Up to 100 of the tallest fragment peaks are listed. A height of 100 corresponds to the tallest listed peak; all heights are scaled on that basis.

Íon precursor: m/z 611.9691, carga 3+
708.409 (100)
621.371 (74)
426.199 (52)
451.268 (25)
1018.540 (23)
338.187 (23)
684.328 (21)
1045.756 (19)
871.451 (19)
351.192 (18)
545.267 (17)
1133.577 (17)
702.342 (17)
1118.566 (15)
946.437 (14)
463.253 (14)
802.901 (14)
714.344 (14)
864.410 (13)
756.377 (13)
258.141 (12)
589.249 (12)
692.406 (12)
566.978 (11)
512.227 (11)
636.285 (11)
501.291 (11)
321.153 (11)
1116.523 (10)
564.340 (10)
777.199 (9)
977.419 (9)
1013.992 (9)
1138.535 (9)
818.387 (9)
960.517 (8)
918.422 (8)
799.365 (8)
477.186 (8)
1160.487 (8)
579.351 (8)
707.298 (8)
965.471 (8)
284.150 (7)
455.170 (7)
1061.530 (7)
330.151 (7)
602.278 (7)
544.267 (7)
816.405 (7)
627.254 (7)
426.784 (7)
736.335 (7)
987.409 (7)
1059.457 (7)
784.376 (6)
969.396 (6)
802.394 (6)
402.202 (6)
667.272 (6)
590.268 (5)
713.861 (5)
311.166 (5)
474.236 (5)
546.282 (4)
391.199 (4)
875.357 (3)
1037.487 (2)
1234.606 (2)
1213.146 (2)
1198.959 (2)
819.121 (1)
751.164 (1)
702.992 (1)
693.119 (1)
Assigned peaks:
338.19,y2
451.27,y3
564.34,y4
621.37,y5
708.41,y6
871.45,y7
1018.54,y8
1133.58,y9
391.20,b3
321.15,y2-NH3
1116.52,y9-NH3
713.86,y12-NH3^2
684.33,b6-NH3
799.37,b7-NH3
946.44,b8-NH3
426.20,PNVD internal
474.24,YPNV internal
736.34,PNVDFY internal
Call: NLYPNVDFYSGIIYR
Match confidence: probable, 90%
PTMs: none
Formula: C87H124N20O24
Precursor error: -13.2 ppm
Bonds covered: 9 of 14
Precursor neutral mass: 1832.885 Da
Order not shown by the fragments: N1-Y3, P4-V6, Y14-R15

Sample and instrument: Organism of origin: Flavobacterium johnsoniae. Digested with trypsin. Run on timsTOF Pro.